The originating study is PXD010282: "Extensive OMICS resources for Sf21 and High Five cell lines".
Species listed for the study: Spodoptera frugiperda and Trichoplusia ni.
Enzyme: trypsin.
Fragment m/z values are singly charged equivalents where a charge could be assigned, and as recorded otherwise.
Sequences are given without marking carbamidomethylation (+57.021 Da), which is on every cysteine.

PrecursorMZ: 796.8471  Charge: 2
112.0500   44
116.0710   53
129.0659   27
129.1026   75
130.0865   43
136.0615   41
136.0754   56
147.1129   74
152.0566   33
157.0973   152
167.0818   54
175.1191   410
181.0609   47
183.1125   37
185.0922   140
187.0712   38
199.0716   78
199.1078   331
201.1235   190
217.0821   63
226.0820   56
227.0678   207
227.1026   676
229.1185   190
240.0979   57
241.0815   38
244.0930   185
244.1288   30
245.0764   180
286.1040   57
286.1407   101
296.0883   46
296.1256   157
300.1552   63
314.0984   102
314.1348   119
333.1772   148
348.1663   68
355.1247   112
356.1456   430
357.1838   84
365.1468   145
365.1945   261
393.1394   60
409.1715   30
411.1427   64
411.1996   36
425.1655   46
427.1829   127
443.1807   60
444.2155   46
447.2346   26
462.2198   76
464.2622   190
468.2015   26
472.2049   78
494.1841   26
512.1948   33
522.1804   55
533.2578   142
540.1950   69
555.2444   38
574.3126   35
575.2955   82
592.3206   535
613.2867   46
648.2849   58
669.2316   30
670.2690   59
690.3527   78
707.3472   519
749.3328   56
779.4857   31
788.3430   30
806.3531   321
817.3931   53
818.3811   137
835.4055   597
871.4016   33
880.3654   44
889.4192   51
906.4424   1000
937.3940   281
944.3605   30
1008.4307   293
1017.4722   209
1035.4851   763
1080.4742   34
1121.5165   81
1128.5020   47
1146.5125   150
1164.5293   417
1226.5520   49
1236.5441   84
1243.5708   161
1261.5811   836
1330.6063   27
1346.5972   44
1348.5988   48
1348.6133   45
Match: EDSPEEAQDQVW(+3.99)R
How sure: 90%
PTMs: oxidation to kynurenine on W12; Calculated monoisotopic mass: 1591.6750 Da; Share of listed intensity explained: 69%; Bond coverage: 11 of 12; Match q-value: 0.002; Residues the ladder does not order: E1-D2
Peak annotations: y1 175.1191 | y2 365.1945 | y3 464.2622 | y4 592.3206 | y5 707.3472 | y6 835.4055 | y7 906.4424 | y8 1035.4851 | y9 1164.5293 | y10 1261.5811 | y11 1348.6133 | b2 245.0764 | y2-17 348.1663 | y3-17 447.2346 | y4-18 574.3126 | y4-17 575.2955 | y6-18 817.3931 | y6-17 818.3811 | y7-17 889.4192 | y8-18 1017.4722 | y9-18 1146.5125 | y10-18 1243.5708 | y11-18 1330.6063 | b2-18 227.0678 | b3-18 314.0984 | b5-18 540.1950 | b6-18 669.2316 | a2 217.0821 | internal SP-28 157.0973 | internal SP-18 167.0818 | internal SP 185.0922 | internal PE-28 199.1078 | internal PE 227.1026 | internal QD 244.0930 | internal SPE-18 296.1256 | internal SPE 314.1348 | internal PEE 356.1456 | internal PEEA 427.1829 | internal SPEE 443.1807 | internal PEEAQ 555.2444 | internal PEEAQD 670.2690